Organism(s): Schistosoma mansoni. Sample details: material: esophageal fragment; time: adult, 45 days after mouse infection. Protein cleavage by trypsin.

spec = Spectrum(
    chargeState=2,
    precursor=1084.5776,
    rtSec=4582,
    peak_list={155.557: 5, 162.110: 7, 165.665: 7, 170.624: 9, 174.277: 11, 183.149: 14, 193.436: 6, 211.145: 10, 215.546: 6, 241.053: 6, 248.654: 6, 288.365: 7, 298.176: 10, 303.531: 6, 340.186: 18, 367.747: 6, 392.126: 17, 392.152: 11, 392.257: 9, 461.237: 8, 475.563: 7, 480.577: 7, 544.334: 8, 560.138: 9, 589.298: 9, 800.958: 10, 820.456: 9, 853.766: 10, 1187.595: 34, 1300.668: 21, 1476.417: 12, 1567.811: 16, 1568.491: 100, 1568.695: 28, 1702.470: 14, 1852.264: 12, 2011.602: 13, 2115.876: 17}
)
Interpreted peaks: y4 at 461.237, y5 at 589.298, y11 at 1187.595, y12 at 1300.668
Top candidate: VTSPIELQIAIDEAVQQADK (prob. 0.60)
Measured neutral mass: 2167.141 Da